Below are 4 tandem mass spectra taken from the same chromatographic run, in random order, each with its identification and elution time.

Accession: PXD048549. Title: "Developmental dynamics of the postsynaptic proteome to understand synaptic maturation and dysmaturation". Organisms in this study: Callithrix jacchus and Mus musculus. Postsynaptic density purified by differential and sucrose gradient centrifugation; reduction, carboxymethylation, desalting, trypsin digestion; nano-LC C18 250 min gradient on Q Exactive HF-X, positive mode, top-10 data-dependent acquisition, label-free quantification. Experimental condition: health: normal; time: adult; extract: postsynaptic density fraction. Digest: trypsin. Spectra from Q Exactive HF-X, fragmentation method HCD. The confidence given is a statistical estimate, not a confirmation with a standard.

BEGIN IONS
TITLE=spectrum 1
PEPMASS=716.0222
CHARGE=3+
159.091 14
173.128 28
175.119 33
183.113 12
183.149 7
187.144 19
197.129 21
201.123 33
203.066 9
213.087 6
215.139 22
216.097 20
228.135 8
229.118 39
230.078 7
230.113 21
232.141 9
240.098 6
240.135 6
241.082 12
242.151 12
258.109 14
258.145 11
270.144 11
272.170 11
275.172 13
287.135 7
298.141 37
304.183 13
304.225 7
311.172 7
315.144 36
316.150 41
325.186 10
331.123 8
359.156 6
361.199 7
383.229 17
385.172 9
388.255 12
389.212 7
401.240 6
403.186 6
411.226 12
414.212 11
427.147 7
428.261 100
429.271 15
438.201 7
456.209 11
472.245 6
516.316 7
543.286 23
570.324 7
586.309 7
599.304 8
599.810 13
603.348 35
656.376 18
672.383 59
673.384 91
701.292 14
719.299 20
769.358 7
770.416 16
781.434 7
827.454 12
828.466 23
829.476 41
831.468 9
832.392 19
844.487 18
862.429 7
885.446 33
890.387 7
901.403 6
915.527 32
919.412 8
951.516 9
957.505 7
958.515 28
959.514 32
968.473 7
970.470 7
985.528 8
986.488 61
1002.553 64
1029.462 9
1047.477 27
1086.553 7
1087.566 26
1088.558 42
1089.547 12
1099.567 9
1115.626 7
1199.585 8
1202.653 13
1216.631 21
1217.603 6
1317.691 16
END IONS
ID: KAC(cm)ADATLSQITN(deam)NIDPVGR - secure, 98%
Peak labels: y1 175.119; y2 232.141; y4 428.261; y5 543.286; y6 656.376; y7 770.416; y8 885.446; y9 986.488; y10 1099.567; b7 719.299; b8 832.392; b9 919.412; b10 1047.477; y9-H2O 968.473; b2-NH3 183.113; b7-H2O 701.292; b9-H2O 901.403; b10-H2O 1029.462; int(ADA) 258.109; int(TN(deam)N) 331.123; int(ADAT) 359.156
Retention time: 199.0 min

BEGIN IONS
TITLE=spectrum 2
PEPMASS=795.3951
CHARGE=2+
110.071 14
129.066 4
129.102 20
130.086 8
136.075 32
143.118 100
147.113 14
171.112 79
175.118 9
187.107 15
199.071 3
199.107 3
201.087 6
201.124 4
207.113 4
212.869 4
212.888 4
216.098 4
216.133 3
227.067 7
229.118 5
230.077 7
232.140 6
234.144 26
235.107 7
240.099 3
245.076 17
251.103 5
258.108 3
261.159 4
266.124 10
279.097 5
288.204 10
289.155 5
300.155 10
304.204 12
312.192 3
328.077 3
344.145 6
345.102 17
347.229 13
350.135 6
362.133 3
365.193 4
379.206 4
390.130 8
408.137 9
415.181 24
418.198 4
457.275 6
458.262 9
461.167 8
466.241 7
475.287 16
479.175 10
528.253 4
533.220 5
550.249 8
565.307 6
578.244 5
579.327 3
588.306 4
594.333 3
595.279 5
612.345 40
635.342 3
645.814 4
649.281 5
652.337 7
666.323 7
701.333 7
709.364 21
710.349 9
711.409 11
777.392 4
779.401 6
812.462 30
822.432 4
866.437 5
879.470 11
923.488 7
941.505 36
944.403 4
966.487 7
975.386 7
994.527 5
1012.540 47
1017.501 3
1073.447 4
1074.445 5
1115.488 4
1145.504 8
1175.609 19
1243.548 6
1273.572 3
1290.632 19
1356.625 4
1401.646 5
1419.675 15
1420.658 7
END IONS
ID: AVEDYAETVHQLSK - secure, 99%
Peak labels: y1 147.113; y2 234.144; y3 347.229; y4 475.287; y5 612.345; y6 711.409; y7 812.462; y8 941.505; y9 1012.540; y10 1175.609; y10^2 588.306; y11 1290.632; y11^2 645.814; y12 1419.675; b2 171.112; b3 300.155; b4 415.181; b5 578.244; b6 649.281; b10 1115.488; b11 1243.548; y1-H2O 129.102; y1-NH3 130.086; y2-H2O 216.133; y4-H2O 457.275; y4-NH3 458.262; y5-H2O 594.333; y8-H2O 923.488; y9-H2O 994.527; y12-H2O 1401.646; y12-H2O^2 701.333; a2 143.118; a5 550.249; int(AE) 201.087; int(TV) 201.124; int(YA-CO) 207.113; int(ED-H2O) 227.067; int(VE) 229.118; int(YA) 235.107; int(ED) 245.076; int(DY-CO) 251.103; int(HQ) 266.124; int(DY) 279.097; int(VED) 344.145; int(DYA) 350.135; int(VHQ) 365.193; int(HQL) 379.206; int(EDY-H2O) 390.130; int(EDY) 408.137; int(TVHQ) 466.241; int(EDYA) 479.175; immonium H 110.071; immonium Y 136.075
Retention time: 177.8 min

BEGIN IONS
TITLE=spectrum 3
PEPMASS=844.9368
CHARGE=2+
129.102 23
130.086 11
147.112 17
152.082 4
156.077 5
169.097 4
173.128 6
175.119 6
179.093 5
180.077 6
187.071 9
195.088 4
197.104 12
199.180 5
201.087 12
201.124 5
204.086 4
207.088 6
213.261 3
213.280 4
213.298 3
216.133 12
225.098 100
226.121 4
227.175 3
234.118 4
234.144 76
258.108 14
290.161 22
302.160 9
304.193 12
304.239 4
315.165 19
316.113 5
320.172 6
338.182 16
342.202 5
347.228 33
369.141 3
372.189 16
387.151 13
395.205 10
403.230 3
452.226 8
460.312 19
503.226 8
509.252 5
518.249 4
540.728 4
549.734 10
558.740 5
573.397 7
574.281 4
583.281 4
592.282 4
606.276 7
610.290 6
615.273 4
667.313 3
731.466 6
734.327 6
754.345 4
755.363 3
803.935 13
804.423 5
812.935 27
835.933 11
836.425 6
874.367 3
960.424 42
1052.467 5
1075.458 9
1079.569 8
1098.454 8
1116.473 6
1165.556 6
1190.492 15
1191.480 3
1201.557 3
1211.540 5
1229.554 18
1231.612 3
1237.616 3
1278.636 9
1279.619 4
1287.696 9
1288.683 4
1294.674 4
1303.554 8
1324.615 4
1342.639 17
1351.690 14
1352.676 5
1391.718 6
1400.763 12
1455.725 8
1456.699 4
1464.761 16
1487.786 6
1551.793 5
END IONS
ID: HSLGGGTGSGM(ox)GTLLISK - secure, 99%
Peak labels: y1 147.112; y2 234.144; y3 347.228; y4 460.312; y5 573.397; y7 731.466; y11 1079.569; y14 1294.674; y15 1351.690; y16 1464.761; y17 1551.793; b2 225.098; b3 338.182; b4 395.205; b5 452.226; b7 610.290; b8 667.313; b9 754.345; b13 1116.473; b13^2 558.740; b14 1229.554; b15 1342.639; b16 1455.725; y1-H2O 129.102; y1-NH3 130.086; y2-H2O 216.133; y15-CH4SO 1287.696; y16-CH4SO 1400.763; b2-H2O 207.088; b3-H2O 320.172; b7-H2O 592.282; b13-CH4SO 1052.467; b13-H2O 1098.454; b13-H2O^2 549.734; b14-CH4SO 1165.556; b14-H2O 1211.540; b14-H2O^2 606.276; b15-CH4SO 1278.636; b16-CH4SO 1391.718; a2 197.104; a14 1201.557; parent-CH4SO^2 812.935; parent-H2O^2 835.933; parent-NH3^2 836.425; int(SL-CO) 173.128; int(LL-CO) 199.180; int(SL) 201.124; int(LL) 227.175; int(SLGG) 315.165
Retention time: 153.0 min

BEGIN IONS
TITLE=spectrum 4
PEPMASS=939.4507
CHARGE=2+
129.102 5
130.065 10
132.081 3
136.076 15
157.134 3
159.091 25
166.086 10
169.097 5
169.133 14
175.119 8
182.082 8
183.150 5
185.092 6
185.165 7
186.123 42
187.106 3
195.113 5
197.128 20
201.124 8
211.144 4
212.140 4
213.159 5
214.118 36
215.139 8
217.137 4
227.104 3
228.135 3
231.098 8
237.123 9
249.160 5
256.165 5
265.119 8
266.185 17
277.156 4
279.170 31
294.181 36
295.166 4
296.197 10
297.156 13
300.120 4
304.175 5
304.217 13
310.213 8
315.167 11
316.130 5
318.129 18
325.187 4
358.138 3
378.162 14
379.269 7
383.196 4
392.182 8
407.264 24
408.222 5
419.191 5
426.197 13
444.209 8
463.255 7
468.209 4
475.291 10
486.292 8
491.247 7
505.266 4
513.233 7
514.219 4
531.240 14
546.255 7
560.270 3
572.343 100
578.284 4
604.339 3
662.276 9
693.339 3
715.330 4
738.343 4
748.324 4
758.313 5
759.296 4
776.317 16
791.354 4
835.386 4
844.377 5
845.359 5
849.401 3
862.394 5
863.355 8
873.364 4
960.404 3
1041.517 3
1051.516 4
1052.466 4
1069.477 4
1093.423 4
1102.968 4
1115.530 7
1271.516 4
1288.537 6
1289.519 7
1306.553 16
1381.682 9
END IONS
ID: NVTESPSFSAGDNPPVLF - secure, 99%
Peak labels: y1 166.086; y2 279.170; y4 475.291; y5 572.343; b2 214.118; b3 315.167; b4 444.209; b5 531.240; b7 715.330; b8 862.394; b13 1306.553; b3-H2O 297.156; b4-H2O 426.197; b5-H2O 513.233; b5-NH3 514.219; b8-H2O 844.377; b8-NH3 845.359; b13-H2O 1288.537; b13-NH3 1289.519; a2 186.123; int(PPV) 294.181; int(TES-H2O) 300.120; int(PVL) 310.213; int(TES) 318.129; int(AGDN) 358.138; int(PPVL) 407.264; int(NPPV) 408.222; int(SPSF) 419.191
Retention time: 218.2 min